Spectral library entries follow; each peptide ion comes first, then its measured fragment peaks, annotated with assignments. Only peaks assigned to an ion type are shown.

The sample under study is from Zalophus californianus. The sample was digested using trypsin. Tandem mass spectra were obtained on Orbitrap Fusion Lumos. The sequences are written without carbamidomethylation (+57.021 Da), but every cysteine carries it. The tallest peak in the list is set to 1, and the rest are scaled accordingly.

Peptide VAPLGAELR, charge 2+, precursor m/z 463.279
545.305   1.00 = y(5)+; 658.388   0.59 = y(6)+; 183.149   0.48 = int PL-CO; 755.441   0.37 = y(7)+;
378.224   0.30 = y(7)++; 288.203   0.19 = y(2)+; 143.118   0.18 = a(2)+; 211.144   0.14 = int PL;
171.112   0.10 = b(2)+; 175.119   0.09 = y(1)+; 268.166   0.05 = b(3)+; 488.283   0.05 = y(4)+;
169.097   0.03 = int AP; 141.102   0.03 = int AP-CO; 468.245   0.03 = int PLGAE; 826.476   0.03 = y(8)+;
271.177   0.03 = y(2)-NH3+; 417.246   0.02 = y(3)+; 738.419   0.02 = y(7)-NH3+; 528.279   0.02 = y(5)-NH3+;
258.108   0.02 = int GAE; 339.203   0.02 = int APLG; 158.092   0.02 = y(1)-NH3+; 641.360   0.02 = y(6)-NH3+;
371.191   0.01 = int LGAE; 581.330   0.01 = int PLGAEL; 329.698   0.01 = y(6)++; 102.055   0.01 = imm. E
P(correct): 0.99

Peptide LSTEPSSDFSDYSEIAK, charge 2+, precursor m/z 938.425
1445.638   1.00 = y(13)+; 284.160   0.54 = b(3)-H2O+; 1348.596   0.41 = y(12)+; 912.429   0.33 = y(8)+;
1059.500   0.32 = y(9)+; 1261.553   0.30 = y(11)+; 201.123   0.29 = b(2)+; 710.372   0.28 = y(6)+;
723.326   0.28 = y(13)++; 547.309   0.26 = y(5)+; 387.153   0.24 = int PSSD; 1174.518   0.23 = y(10)+;
185.092   0.22 = int PS; 173.128   0.19 = a(2)+; 825.392   0.18 = y(7)+; 213.087   0.17 = int TE-H2O;
231.097   0.17 = int TE; 218.149   0.15 = y(2)+; 413.201   0.14 = b(4)-H2O+; 157.097   0.13 = int PS-CO;
203.102   0.12 = int TE-CO; 1427.627   0.12 = y(13)-H2O+; 183.113   0.10 = b(2)-H2O+; 331.233   0.10 = y(3)+;
431.213   0.09 = b(4)+; 403.220   0.08 = a(4)+; 272.126   0.08 = int PSS; 460.280   0.07 = y(4)+
P(correct): 0.90